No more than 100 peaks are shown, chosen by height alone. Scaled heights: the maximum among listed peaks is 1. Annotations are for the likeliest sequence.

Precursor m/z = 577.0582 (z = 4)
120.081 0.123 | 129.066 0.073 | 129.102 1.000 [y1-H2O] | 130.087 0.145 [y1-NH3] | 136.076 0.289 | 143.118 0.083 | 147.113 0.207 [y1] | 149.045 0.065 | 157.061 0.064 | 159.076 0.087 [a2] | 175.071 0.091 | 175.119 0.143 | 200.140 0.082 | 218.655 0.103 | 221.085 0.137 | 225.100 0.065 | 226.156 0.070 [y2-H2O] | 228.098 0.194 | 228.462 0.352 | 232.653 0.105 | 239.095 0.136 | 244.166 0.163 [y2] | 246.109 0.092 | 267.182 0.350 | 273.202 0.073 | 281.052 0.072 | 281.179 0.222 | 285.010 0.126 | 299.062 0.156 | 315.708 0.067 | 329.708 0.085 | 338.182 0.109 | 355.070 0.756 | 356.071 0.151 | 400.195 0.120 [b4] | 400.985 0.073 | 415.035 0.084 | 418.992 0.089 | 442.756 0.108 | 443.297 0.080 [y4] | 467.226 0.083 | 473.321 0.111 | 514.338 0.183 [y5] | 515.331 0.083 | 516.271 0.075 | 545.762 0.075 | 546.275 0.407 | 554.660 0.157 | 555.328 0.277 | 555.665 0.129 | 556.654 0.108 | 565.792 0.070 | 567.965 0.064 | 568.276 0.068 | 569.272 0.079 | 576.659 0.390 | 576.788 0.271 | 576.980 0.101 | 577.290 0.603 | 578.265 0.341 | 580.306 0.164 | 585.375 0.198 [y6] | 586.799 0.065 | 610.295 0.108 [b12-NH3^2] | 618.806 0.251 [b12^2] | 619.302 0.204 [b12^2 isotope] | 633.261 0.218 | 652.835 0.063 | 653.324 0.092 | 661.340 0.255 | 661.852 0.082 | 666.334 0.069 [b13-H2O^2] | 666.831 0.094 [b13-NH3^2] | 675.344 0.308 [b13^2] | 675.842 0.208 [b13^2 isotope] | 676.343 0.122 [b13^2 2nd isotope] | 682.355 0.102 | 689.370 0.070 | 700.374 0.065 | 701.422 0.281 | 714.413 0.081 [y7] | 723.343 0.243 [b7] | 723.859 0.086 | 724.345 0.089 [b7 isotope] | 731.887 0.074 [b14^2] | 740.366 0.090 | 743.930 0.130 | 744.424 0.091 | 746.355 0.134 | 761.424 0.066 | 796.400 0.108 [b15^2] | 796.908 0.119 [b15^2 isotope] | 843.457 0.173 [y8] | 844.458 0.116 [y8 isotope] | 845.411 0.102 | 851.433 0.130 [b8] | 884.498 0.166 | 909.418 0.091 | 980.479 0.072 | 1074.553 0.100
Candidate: GEGRPPEKPSSNLLEEAAAKPK
Est. probability: 99%
Monoisotopic mass: 2304.2074 Da | Precursor mass error: -1.6 ppm | Intensity explained: 31% | Backbone bonds with an ion: 12 of 21

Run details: Sample: Homo sapiens. Sample details: strain: HEK-293T; material: nuclear extract; extract: mNeonGreen-Trap immunoprecipitation. Proteins were subjected to digestion with trypsin. The instrument was Orbitrap Exploris 480, and the fragmentation method was HCD.